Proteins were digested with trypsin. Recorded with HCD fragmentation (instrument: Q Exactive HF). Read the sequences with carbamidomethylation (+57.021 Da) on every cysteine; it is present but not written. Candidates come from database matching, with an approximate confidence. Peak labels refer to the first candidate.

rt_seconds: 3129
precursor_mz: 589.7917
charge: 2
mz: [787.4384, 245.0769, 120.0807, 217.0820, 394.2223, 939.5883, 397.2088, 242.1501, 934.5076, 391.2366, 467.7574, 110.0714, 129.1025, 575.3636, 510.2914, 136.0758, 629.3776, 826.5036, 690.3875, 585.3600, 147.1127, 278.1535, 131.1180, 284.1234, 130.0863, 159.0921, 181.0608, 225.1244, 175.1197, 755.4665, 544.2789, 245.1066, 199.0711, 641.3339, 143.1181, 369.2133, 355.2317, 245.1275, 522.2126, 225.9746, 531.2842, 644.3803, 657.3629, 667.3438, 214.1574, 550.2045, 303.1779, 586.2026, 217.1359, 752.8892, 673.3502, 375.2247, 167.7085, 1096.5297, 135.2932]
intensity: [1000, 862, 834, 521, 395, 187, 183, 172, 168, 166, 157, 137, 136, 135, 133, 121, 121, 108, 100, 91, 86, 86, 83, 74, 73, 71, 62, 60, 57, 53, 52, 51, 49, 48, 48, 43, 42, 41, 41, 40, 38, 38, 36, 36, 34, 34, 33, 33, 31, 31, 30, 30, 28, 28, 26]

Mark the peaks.
147.1127 → y1+
278.1535 → y2+
391.2366 → y3+
575.3636 → y5+
690.3875 → y6+
787.4384 → y7+
394.2223 → y7++
934.5076 → y8+
467.7574 → y8++
245.0769 → b2+
129.1025 → y1-H2O+
130.0863 → y1-NH3+
217.0820 → a2+
217.1359 → internal FP-CO
245.1275 → internal FP
284.1234 → internal PDA
397.2088 → internal PDAI
510.2914 → internal PDAII
641.3339 → internal PDAIIM
120.0807 → immonium F

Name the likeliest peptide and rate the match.
DEFPDAIIMK
Certainty: confident, 99%

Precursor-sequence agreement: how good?
The m/z calculates to 589.7917, so the error is -0.1 ppm.

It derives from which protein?
NADH dehydrogenase [ubiquinone] 1 alpha subcomplex subunit 9, mitochondrial (SMAX5B_017795, A0A2U9BY86), residues 196 to 205 (not unique: other genes encoding it, 1).